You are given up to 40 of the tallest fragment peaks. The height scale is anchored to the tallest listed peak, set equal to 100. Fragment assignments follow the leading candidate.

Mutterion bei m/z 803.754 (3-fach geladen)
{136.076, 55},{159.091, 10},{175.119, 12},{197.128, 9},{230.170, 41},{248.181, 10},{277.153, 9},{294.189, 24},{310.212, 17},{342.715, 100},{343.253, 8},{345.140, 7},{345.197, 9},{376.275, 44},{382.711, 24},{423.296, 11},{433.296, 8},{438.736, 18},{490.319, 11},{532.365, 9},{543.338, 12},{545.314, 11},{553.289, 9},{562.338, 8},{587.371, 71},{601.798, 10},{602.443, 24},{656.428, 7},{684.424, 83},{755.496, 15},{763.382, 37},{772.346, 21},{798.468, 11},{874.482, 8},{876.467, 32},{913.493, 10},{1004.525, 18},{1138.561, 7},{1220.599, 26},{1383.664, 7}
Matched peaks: 342.715 = y4 2+ | 684.424 = y4 | 587.371 = y3 | 136.076 = immonium Y | 376.275 = y1 | 230.170 = intact tag | 763.382 = b4 | 876.467 = b5 | 1220.599 = b8 | 294.189 = y3 2+ | 1004.525 = b6 | 545.314 = b3 | 490.319 = y2 | 798.468 = y5 | 913.493 = y6 | 159.091 = immonium W | 277.153 = internal-YL | 345.140 = internal-QTD | 1383.664 = b9
Sequence: (+229.16)-SLDW(+31.99)IQTDYLDNPPNK(+229.16)
Assignment confidence: fairly confident
Formula: C102[13C]8H167N23[15N]2O35; Calculated mass: 2408.2266 Da; Intensity explained: 70%; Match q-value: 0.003; Protein: Menaquinol oxidoreductase (DQK91_17335, A0A6P1ZDW8); Taxon: Oceanidesulfovibrio marinus; Neutral mass: 2408.240 Da; Stretches of unproven order: S1-D3, T7-D8

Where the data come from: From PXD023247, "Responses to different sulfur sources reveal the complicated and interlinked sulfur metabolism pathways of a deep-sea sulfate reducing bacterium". Organism of origin: Oceanidesulfovibrio marinus. Experimental condition: run type: fraction series; strain: CS1; material: cells. The peptides result from digestion with trypsin. Tandem mass spectra were obtained on Q Exactive Plus by means of HCD fragmentation.